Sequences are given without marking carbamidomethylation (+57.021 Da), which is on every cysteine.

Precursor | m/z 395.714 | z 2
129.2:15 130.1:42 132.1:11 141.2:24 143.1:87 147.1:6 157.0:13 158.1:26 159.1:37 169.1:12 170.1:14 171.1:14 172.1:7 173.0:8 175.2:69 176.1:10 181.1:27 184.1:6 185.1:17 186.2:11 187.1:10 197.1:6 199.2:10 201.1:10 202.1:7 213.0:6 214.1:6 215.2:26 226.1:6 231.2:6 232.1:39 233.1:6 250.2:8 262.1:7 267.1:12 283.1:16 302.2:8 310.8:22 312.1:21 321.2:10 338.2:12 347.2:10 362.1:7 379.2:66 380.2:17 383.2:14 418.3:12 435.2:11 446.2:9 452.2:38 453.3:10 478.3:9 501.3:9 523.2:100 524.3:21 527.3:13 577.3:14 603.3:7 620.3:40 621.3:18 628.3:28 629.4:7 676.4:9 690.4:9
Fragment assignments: 143.1 is a2; 157.0 is y1-H2O; 158.1 is y1-NH3; 175.2 is y1; 250.2 is b3-H2O; 262.1 is y4(2+); 310.8 is y5(2+); 321.2 is b4-H2O or y2-NH3; 338.2 is y2; 435.2 is b5-H2O or y3-NH3; 452.2 is y3; 523.2 is y4; 524.3 is y4 iso1; 603.3 is y5-NH3; 620.3 is y5; 621.3 is y5 iso1
Sequence: GIPANYR
Certainty: 0.99
Not ruled out: none close
Formula: C35H55N11O10 | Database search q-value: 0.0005 | From protein: catalase (MSMEI_6071, I7GAC8) | Residues whose order the peaks leave open: G1-I2

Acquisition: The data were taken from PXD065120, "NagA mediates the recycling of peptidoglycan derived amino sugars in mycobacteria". The sample was sourced from Mycolicibacterium smegmatis. Sample conditions: material: whole cells; medium: Middlebrook 7H9; time: mid-exponential phase (OD600 0.8); genotype: nagA deletion mutant. The digesting enzyme was trypsin. The instrument in this experiment was Orbitrap Fusion. Fragment masses are of low resolution, good to about 0.5 m/z.